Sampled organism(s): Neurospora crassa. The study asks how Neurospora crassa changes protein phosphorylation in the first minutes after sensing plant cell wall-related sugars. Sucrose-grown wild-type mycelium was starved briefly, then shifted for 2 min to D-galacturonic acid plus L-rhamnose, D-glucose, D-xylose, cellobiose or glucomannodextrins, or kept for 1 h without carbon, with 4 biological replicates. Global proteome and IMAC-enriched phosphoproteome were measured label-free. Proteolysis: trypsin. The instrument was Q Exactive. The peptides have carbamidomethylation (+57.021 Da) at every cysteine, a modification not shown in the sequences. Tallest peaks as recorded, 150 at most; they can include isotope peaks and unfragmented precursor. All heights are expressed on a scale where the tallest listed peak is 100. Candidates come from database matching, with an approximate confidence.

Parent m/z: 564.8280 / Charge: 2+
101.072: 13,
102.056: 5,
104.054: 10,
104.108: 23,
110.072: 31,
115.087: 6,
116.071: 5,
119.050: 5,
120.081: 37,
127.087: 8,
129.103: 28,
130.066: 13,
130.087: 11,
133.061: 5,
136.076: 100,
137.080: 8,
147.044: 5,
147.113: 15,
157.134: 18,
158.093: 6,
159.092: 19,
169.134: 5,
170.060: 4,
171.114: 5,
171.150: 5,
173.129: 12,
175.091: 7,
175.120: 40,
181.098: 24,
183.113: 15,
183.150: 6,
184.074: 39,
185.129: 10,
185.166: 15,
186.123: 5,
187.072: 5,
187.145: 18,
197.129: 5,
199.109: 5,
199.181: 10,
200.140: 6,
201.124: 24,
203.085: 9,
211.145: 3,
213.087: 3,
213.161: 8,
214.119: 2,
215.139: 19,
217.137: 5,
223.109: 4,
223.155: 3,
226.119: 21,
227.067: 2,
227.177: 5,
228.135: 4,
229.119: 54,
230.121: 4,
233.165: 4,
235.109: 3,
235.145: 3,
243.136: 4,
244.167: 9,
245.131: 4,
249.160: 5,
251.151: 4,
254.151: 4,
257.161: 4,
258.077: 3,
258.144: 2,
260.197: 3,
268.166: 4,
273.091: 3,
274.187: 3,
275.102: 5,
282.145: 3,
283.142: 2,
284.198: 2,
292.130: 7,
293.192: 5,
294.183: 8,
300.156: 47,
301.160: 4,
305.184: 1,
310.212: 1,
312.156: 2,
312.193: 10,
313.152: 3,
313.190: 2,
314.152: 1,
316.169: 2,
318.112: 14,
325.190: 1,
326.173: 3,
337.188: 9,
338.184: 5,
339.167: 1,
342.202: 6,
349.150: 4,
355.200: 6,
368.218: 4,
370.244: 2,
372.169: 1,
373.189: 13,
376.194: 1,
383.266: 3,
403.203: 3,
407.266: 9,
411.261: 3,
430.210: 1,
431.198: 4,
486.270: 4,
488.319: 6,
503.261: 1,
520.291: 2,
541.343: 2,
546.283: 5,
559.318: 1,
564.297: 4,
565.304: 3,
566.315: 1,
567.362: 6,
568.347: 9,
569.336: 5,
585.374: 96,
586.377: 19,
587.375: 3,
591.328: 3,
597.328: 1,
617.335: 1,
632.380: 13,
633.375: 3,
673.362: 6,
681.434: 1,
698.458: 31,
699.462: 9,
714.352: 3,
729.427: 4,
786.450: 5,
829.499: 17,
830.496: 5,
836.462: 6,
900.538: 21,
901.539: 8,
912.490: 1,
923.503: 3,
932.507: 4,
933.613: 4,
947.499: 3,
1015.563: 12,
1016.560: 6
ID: LDAMLPTLVR
Confidence: secure
Modified residues: none
Chemical formula: C50H89N13O14S
Calculated monoisotopic mass: 1127.6373 Da
Precursor error: +3.7 ppm
Share of listed intensity explained: 36%
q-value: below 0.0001
Protein: Rhodanese domain-containing protein (NCU06966, Q7SAI3)
Location: 66-75
Species: Neurospora crassa
Fragment annotation: 104.054 Imm-M | 158.093 y1-NH3 | 175.120 y1 | 201.124 a2 | 229.119 b2 | 230.121 b2 isotope | 257.161 y2-NH3 | 274.187 y2 | 282.145 b3-H2O | 293.192 y5 2+ | 294.183 internal-LPT-H2O | 300.156 b3 | 301.160 b3 isotope | 312.193 internal-LPT | 316.169 internal-AML | 318.112 internal-DAM | 370.244 y3-NH3 | 403.203 a4 | 411.261 internal-PTLV | 431.198 b4 | 488.319 y4 | 567.362 y5-H2O | 568.347 y5-NH3 | 585.374 y5 | 586.377 y5 isotope | 587.375 y5 2nd isotope | 681.434 y6-NH3 | 698.458 y6 | 699.462 y6 isotope | 829.499 y7 | 830.496 y7 isotope | 900.538 y8 | 901.539 y8 isotope | 1015.563 y9 | 1016.560 y9 isotope